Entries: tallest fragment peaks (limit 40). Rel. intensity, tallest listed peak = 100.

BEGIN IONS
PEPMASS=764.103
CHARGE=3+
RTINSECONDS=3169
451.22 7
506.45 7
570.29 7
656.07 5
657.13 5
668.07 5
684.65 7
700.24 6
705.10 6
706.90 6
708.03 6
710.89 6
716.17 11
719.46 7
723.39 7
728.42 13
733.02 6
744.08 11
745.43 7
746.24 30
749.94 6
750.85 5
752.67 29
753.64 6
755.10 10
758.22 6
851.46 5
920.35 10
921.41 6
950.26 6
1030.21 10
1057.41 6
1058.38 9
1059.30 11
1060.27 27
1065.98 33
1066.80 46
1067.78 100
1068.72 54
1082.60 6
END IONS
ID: [TMTpro]-SSTTQNNNQQK[TMTpro]K[TMTpro] (0.90)
Modified residues: a TMTpro tag on the N-terminus, a TMTpro tag on K11 and a TMTpro tag on K12 | Share of listed intensity explained: 5% | Backbone bonds with an ion: 4 of 11 | Protein: CCR4-NOT transcription complex subunit 2 (CNOT2, Q9NZN8) | Residues: 322-333 | Observed mass: 2289.287 Da | Order not fixed by the main ion series: S2-N6, N7-Q9, Q10-K11
Assignments:
506.45 → y3++
684.65 → y6++
950.26 → y11++
920.35 → b11++

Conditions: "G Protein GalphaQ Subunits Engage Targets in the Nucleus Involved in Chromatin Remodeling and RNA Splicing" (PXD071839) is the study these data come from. Sampled organism(s): Homo sapiens. Experimental condition: strain: HEK293A; material: cells; extract: streptavidin pulldown of biotinylated proteins; multiplexed conditions: Galphaq(Q209L)-TurboID, Galphaq(wild type)-TurboID, TurboID-CaaX control. Cleavage enzyme: trypsin. Acquisition details: instrument Orbitrap Fusion, fragmentation CID. Low-resolution MS/MS; allow 0.5 m/z on fragment masses.